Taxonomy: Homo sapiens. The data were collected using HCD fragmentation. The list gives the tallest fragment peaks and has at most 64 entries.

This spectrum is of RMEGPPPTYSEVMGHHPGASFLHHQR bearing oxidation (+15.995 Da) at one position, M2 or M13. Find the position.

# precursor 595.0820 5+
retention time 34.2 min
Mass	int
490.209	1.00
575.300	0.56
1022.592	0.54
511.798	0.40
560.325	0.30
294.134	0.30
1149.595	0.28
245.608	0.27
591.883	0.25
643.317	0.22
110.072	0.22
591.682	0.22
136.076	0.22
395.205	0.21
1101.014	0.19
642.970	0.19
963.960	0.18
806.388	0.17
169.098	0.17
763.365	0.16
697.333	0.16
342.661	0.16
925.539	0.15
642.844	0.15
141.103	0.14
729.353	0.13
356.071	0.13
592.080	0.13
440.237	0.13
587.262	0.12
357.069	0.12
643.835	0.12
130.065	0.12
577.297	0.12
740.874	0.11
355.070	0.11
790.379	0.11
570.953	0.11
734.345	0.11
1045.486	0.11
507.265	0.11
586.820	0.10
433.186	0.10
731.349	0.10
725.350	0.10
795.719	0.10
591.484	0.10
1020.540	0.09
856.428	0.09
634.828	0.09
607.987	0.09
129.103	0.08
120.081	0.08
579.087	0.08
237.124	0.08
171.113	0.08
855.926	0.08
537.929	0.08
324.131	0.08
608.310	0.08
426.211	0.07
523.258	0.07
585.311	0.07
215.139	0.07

Putting the modification on M2 matches b4^2 at 245.608, b5^2 at 294.134 and b4 at 490.209; putting it on M13 does not. The modified residue is M2: RM[Oxidation]EGPPPTYSEVMGHHPGASFLHHQR.

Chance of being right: 99%
Fragment assignments: 110.072 immonium H | 120.081 immonium F | 136.076 immonium Y | 245.608 b4^2 | 294.134 b5^2 | 342.661 b6^2 | 426.211 b4-64 | 433.186 b3 | 440.237 y3 | 490.209 b4 | 537.929 y14^3 | 570.953 y15^3 | 575.300 y10^2 | 577.297 y4 | 587.262 b5 | 591.484 prec-18^5 | 591.682 prec-17^5 | 591.883 prec-17^5 13C | 592.080 prec-17^5 13C2 | 634.828 y11-18^2 | 643.835 y11^2 | 697.333 y18^3 | 740.874 y13^2 | 763.365 y20^3 | 795.719 y21^3 | 806.388 y14^2 | 855.926 y15^2 | 856.428 y15^2 13C | 963.960 y17^2 | 1045.486 b9 | 1149.595 y10